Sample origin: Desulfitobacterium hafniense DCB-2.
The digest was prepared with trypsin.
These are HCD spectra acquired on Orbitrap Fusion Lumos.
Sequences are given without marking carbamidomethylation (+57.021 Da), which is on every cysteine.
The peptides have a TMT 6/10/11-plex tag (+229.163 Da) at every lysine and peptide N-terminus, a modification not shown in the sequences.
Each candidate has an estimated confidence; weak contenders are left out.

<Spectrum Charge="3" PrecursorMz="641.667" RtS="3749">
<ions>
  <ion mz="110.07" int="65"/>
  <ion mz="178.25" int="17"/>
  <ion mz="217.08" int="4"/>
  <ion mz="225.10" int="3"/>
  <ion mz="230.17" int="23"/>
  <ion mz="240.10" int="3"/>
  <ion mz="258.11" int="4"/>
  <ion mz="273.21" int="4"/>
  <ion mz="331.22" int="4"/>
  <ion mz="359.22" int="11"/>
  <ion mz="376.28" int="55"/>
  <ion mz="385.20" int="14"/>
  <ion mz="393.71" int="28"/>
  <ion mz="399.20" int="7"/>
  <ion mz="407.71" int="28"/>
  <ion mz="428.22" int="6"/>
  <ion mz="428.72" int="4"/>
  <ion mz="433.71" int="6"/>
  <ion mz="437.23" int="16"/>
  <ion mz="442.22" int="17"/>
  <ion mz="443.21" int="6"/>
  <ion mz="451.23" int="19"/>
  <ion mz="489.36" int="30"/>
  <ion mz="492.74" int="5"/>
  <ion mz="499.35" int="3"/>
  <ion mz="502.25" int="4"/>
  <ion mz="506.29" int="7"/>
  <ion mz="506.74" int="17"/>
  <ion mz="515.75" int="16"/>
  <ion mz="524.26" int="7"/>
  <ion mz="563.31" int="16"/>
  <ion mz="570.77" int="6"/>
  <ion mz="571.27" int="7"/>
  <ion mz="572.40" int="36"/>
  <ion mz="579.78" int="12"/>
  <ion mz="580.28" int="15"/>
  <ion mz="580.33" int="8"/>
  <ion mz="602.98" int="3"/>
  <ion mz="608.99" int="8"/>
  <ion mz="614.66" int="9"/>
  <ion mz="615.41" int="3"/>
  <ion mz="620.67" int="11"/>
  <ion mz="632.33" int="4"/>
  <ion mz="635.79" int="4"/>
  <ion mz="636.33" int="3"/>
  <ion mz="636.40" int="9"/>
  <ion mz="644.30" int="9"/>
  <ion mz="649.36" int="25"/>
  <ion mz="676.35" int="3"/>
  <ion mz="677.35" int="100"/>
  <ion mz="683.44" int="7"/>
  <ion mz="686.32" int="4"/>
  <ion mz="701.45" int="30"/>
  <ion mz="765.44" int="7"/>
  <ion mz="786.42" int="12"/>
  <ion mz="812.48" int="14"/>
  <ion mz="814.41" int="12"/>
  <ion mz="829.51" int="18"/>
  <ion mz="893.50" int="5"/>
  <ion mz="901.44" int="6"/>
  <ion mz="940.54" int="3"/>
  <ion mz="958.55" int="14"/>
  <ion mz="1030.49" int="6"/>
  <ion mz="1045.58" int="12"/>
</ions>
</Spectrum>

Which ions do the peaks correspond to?
b4: 677.35
H immonium: 110.07
y1: 376.28
y3-CH4SO: 572.40
y2: 489.36
y4-CH4SO: 701.45
b5^2: 407.71
a4: 649.36
cleaved tag: 230.17
b6^2: 451.23
y5-CH4SO: 829.51
b7-H2O^2: 506.74
b6-H2O^2: 442.22
b7^2: 515.75
b3: 563.31
b8^2 iso1: 580.28
y6-CH4SO: 958.55
b8^2: 579.78
a5: 786.42
y7-CH4SO: 1045.58
b5: 814.41
b1: 359.22
y3: 636.40
b9^2: 644.30
y4: 765.44
b5-NH3^2: 399.20
b2: 506.29
b8-H2O^2 iso1: 571.27
b8-H2O^2: 570.77
b6: 901.44
b7: 1030.49
y5: 893.50
a1: 331.22
b9-NH3^2: 635.79
internal-SE: 217.08
internal-EQ: 258.11
internal-EQ-H2O: 240.10
internal-HS: 225.10

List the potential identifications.
EFGNHSEQEM(+15.99)IK
How sure: confident, 99%

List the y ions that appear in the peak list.
y1, y2, y3, y4 and y5.

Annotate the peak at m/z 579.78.
m/z 579.78 is identified as b8^2, representing the first 8 residues (EFGNHSEQ), charge 2+.

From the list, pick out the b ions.
b1, b2, b3, b4, b5, b6, b7, b8 and b9.

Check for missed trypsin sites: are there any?
It has none.